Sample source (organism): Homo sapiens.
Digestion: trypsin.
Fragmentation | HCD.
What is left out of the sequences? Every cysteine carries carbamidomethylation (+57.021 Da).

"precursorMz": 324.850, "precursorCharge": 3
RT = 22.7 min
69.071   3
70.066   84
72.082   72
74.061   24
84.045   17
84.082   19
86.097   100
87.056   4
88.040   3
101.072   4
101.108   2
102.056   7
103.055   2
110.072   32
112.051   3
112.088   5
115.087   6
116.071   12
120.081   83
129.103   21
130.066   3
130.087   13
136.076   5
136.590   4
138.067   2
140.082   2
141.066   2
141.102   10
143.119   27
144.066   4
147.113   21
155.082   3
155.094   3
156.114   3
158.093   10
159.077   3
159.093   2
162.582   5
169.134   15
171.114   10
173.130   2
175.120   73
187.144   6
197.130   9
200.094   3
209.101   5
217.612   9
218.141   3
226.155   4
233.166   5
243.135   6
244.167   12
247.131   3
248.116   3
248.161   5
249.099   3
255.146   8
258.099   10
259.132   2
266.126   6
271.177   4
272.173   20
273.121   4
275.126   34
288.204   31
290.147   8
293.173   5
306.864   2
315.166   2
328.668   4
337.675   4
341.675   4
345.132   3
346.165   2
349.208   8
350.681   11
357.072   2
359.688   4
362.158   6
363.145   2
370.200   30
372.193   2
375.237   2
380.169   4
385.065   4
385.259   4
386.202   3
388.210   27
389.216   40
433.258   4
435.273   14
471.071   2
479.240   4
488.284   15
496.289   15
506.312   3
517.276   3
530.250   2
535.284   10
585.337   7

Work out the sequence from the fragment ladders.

A neutral mass of 971.528 Da follows from the precursor at m/z 324.850 with charge 3+.

We read the y series from the C-terminus, starting from water plus a proton (19.018):
y1 175.120: +156.102 = R
y2 290.147: +115.027 = D
y3 389.216: +99.069 = V
y4 488.284: +99.068 = V
y5 585.337: +97.053 = P
MH+ - last y ion: 387.20 = residues left unassigned

b ions, from the N-terminus, starting at a proton (1.007):
b2 275.126: +274.119 = a mass that would fit H + H
b3 388.210: +113.084 = L/I

Reading, N- to C-terminus: [gap 274.119]LPVVDR (unresolved stretches are given as masses). Mass does not tell L from I, so L stands for either.

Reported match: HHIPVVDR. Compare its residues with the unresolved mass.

HH accounts for the 274.119 gap (calc. 274.118).
Its calculated mass is 971.530 Da, and the precursor gives 971.528.

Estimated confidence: confident, 99%
Annotation:
* 175.120 = y1+
* 290.147 = y2+
* 389.216 = y3+
* 488.284 = y4+
* 585.337 = y5+
* 293.173 = y5++
* 275.126 = b2+
* 138.067 = b2++
* 388.210 = b3+
* 243.135 = b4++
* 158.093 = y1-NH3+
* 273.121 = y2-NH3+
* 372.193 = y3-NH3+
* 370.200 = b3-H2O+
* 247.131 = a2+
* 169.134 = int. PV-CO
* 197.130 = int. PV
* 70.066 = imm(P)
* 72.082 = imm(V)
* 86.097 = imm(L/I)
* 88.040 = imm(D)
* 110.072 = imm(H)
* 112.088 = imm(R-NH3)